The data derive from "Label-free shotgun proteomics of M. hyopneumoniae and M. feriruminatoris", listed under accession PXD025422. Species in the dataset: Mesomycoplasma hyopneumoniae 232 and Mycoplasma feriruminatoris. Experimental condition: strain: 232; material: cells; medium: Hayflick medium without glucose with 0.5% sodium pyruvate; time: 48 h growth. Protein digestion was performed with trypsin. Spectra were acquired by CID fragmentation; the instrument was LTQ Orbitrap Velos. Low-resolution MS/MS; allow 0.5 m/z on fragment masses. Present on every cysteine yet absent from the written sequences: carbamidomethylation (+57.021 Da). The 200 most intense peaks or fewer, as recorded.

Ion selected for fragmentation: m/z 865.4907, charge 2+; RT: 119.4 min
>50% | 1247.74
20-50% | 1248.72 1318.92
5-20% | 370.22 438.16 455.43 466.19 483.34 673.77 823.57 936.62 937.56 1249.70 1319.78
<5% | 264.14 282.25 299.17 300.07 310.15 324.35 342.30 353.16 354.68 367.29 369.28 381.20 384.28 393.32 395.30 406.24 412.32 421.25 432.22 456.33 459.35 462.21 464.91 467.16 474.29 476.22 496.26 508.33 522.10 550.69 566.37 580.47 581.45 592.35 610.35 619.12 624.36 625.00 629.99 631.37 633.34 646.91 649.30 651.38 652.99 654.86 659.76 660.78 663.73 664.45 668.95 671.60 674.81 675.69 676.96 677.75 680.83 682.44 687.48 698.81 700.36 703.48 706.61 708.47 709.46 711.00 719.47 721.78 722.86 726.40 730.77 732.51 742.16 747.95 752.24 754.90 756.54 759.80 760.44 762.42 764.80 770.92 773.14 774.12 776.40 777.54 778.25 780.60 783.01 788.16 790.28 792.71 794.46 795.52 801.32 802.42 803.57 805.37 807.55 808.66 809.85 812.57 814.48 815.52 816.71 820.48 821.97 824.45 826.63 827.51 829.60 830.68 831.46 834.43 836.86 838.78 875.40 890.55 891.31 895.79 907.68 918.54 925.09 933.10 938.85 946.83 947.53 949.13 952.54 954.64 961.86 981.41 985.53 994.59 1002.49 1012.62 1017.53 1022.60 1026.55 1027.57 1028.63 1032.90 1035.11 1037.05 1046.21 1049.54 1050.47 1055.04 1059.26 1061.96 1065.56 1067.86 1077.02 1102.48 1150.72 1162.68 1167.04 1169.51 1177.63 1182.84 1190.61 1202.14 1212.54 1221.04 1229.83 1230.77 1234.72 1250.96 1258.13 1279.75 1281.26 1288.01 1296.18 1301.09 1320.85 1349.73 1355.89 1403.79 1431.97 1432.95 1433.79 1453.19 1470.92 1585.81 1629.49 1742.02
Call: LANIAPTILDYLGLDK
Confidence in the match: 0.99
Mods: none; Chemical formula: C80H132N18O24; Monoisotopic mass: 1728.9662 Da; Error: +0.4 ppm; Explained intensity: 49%; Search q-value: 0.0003; Residues the ladder does not order: L1-N3, P6-T7, Y11-K16
Ion assignments:
299.17	b3
384.28	a4
412.32	b4
455.43	a5
466.19	b5-NH3
467.16	b5-NH3 M+1
483.34	b5
708.47	y6
709.46	y6 M+1
776.40	b8-H2O
794.46	b8
795.52	b8 M+1
823.57	y7
824.45	y7 M+1
936.62	y8
937.56	y8 M+1
1022.60	b10
1049.54	y9
1050.47	y9 M+1
1247.74	y11
1248.72	y11 M+1
1318.92	y12
1319.78	y12 M+1
1431.97	y13
1432.95	y13 M+1